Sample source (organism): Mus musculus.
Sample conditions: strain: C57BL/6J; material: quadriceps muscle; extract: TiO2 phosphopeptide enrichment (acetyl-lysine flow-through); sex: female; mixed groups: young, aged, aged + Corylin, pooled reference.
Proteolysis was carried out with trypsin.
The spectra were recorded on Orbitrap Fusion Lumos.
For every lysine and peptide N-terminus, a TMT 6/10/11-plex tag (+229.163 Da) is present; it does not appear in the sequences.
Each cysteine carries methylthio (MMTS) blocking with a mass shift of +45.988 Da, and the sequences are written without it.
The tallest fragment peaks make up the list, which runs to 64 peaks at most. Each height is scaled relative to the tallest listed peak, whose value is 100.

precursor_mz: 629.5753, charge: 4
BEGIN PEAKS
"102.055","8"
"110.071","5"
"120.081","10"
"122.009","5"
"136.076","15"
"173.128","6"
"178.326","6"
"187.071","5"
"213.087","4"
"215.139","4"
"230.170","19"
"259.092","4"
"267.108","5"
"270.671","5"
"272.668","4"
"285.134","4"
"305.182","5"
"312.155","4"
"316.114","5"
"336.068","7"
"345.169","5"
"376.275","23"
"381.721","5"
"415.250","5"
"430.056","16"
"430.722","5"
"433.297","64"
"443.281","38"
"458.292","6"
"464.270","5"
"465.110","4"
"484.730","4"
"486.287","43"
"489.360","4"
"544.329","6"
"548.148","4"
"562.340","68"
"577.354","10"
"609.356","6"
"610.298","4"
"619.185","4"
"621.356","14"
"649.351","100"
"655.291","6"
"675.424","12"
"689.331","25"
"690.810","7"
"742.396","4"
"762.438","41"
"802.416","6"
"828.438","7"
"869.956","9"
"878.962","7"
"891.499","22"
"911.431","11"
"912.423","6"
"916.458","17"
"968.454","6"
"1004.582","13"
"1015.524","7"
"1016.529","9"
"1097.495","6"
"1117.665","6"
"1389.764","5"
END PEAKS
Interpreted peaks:
* 102.055 = E immonium
* 136.076 = Y immonium
* 187.071 = int. GE
* 230.170 = tag ion
* 259.092 = int. EE
* 272.668 = y3-H2O++
* 316.114 = int. GEE
* 336.068 = int. CGE
* 376.275 = y1
* 415.250 = b3
* 433.297 = y2
* 458.292 = a4
* 465.110 = int. CGEE
* 486.287 = b4
* 544.329 = y3-H2O
* 562.340 = y3
* 621.356 = a5
* 649.351 = b5
* 675.424 = y4
* 762.438 = b6
* 891.499 = y6
* 911.431 = b7
* 968.454 = b8
* 1004.582 = y7
* 1097.495 = b9
* 1117.665 = y8
Top candidate: GAGAYICGEETALIESIEGK
Chance of being right: 99%
PTMs: only the fixed ones; Formula: C103[13C]8H181N23[15N]2O36S2; Bond coverage: 14 of 19; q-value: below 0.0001; Taxon: Mus musculus; Measured neutral mass: 2514.272 Da; Order not fixed by the main ion series: G1-G3, E10-A12, E15-S16